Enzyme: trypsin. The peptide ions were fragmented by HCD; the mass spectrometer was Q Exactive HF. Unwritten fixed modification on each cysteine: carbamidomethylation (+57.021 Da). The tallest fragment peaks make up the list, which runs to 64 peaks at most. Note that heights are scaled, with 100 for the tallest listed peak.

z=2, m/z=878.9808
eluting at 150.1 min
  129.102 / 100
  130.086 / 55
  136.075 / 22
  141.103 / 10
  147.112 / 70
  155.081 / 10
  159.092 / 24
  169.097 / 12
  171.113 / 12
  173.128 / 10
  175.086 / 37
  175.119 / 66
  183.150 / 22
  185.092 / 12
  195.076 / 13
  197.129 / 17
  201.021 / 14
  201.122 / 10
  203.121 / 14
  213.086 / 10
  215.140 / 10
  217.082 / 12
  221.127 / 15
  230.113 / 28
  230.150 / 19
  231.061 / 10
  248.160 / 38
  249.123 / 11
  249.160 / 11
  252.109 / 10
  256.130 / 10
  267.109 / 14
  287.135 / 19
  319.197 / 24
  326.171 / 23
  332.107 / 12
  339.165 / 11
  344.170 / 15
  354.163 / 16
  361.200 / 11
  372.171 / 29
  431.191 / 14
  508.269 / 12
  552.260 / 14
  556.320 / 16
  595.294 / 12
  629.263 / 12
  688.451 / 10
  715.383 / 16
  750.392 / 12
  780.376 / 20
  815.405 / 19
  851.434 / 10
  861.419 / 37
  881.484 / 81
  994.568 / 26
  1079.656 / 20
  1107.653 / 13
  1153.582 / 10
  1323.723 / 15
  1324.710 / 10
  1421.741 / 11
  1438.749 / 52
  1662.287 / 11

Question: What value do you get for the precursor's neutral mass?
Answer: The neutral mass is 1755.947 Da, from (m/z − 1.00728) × 2.

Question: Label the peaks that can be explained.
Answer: 147.112 -> y1 +K; 248.160 -> y2 +T; 319.197 -> y3 +A; 230.113 -> b2 +TQ; 287.135 -> b3 +G; 556.320 -> b5 +IR; 881.484 -> b8 +PLD; 994.568 -> b9 +L; 1107.653 -> b10 +L; 1323.723 -> b12 +TD; 1438.749 -> b13 +D; 129.102 -> y1-H2O; 130.086 -> y1-NH3; 230.150 -> y2-H2O; 213.086 -> b2-NH3; 1079.656 -> a10; 326.171 -> internal-PLD; 332.107 -> internal-TDD

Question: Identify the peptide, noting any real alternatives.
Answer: TQGIRPLDLLTDDATK (high, 99%)

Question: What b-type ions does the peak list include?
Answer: b2, b3, b5, b8, b9, b10, b12 and b13.

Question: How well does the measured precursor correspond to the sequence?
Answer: Computed m/z 878.9756, giving +5.9 ppm error.

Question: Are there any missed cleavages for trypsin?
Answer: No missed cleavages.